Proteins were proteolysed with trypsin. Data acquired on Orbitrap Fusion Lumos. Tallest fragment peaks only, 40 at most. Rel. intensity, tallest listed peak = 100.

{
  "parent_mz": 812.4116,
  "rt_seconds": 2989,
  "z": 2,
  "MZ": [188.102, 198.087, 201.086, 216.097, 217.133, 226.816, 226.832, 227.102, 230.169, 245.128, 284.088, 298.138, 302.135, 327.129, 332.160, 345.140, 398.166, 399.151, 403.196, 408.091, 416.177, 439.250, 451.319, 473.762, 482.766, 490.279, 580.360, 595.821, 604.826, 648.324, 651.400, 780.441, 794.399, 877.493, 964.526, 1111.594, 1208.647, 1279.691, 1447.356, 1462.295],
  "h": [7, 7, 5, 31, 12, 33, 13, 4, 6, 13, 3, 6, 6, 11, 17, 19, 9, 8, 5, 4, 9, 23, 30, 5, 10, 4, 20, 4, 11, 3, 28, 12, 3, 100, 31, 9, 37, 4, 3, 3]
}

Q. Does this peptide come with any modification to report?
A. Yes. Reportable: a TMTpro tag on K12.

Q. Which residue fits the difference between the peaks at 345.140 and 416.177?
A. The match is alanine (A): gap 71.037, residue mass 71.037.

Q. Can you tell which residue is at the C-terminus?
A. It is lysine (K).

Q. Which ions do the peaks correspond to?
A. y1 +K(+304.21) (451.319), y2 +E (580.360), y3 +A (651.400), y4 +E (780.441), y5 +P (877.493), y6 +S (964.526), y6²⁺ (482.766), y7 +F (1111.594), y8 +P (1208.647), y8²⁺ (604.826), y9 +A (1279.691), b2 +NT (216.097), b3 +E (345.140), b4 +A (416.177), y6-H2O²⁺ (473.762), y8-H2O²⁺ (595.821), b2-H2O (198.087), b3-H2O (327.129), b4-H2O (398.166), b4-NH3 (399.151), a2 (188.102), internal EA (201.086), internal PF-CO (217.133), internal PE (227.102), internal PF (245.128), internal EAP (298.138), internal TEA (302.135), internal PFS (332.160), internal APFS (403.196)

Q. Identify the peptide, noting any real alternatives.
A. NTEAPFSPEAEK(+304.21)
Est. probability: 99%
Other candidates: nothing close

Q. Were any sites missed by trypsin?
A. There are none.